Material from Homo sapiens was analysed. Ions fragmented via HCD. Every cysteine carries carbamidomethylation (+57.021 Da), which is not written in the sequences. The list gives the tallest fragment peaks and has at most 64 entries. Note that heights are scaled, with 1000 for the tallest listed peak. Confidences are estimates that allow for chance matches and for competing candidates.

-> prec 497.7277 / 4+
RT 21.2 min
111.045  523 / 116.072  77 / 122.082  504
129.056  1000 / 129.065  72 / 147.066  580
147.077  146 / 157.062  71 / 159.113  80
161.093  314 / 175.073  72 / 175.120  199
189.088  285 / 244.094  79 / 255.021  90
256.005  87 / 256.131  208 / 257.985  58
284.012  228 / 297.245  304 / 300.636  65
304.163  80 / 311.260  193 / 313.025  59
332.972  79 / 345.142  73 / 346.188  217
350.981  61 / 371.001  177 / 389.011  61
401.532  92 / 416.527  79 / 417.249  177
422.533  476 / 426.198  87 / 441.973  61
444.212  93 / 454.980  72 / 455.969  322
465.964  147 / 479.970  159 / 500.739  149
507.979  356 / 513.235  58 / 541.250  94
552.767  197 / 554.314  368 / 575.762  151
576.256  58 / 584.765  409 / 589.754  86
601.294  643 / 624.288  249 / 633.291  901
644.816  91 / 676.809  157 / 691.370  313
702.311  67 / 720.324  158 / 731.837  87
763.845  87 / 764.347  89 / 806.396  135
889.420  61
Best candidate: TSSSVSSSPSQM[+15.9949]DHHLER (near certain)
Molecular formula: C78H126N26O33S
Monoisotopic mass: 1986.8701 Da
Intensity explained: 47%
Measured neutral mass: 1986.882 Da
Stretches of unproven order: T1-S2, S3-V5, Q11-M12
Assignments:
y1 175.120
y2 304.163
y3 417.249
y4 554.314
y5 691.370
y5 2+ 346.188
y6 806.396
y8 2+ 541.250
y9 2+ 584.765
y10 2+ 633.291
y10 3+ 422.533
y11 2+ 676.809
y12 2+ 720.324
y13 2+ 763.845
b2 189.088
y9-CH4SO 2+ 552.767
y9-H2O 2+ 575.762
y9-NH3 2+ 576.256
y10-CH4SO 2+ 601.294
y10-H2O 2+ 624.288
y13-CH4SO 2+ 731.837
b4-H2O 345.142
b5-H2O 444.212
a2 161.093
y13 2+ isotope 764.347